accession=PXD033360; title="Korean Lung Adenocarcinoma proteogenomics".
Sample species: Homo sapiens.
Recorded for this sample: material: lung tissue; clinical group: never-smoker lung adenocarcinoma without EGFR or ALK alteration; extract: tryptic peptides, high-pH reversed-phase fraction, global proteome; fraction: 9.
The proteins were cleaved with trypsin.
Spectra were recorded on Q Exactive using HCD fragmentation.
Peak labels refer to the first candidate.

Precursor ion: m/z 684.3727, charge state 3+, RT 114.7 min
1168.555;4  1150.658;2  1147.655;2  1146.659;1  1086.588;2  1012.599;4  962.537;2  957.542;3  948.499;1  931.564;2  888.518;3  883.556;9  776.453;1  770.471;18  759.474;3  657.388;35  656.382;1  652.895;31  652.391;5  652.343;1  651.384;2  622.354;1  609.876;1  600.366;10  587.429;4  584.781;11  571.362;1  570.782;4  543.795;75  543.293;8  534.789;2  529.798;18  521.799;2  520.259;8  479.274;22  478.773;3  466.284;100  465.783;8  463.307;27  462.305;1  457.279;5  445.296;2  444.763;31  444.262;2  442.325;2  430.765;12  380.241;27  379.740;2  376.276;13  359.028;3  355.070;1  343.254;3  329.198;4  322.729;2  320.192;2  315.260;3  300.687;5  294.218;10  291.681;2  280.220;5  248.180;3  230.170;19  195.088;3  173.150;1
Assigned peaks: 376.276 [y1 +K[TMT6plex]]; 463.307 [y2 +S]; 600.366 [y3 +H]; 300.687 [y3++]; 657.388 [y4 +G]; 329.198 [y4++]; 770.471 [y5 +L]; 883.556 [y6 +L]; 1012.599 [y7 +E]; 587.429 [b1 +[TMT6plex]-K[TMT6plex]]; 294.218 [b1++]; 322.729 [b2++ +G]; 759.474 [b3 +D]; 380.241 [b3++]; 888.518 [b4 +E]; 444.763 [b4++]; 520.259 [b5++ +C[Trioxidation]]; 1168.555 [b6 +E]; 584.781 [b6++]; 445.296 [y2-H2O]; 291.681 [y3-H2O++]; 320.192 [y4-H2O++]; 230.170 [intact tag]
Peptide matches:
#1 [TMT6plex]-K[TMT6plex]GDEC[Trioxidation]ELLGHSK[TMT6plex]: probable
Precursor mass error: -0.5 ppm
Bond coverage: 11 of 11
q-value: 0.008
Source protein: Elongation factor Tu, mitochondrial (TUFM, P49411)
Protein positions: 289-300
Taxon: Homo sapiens
Observed mass: 2050.096 Da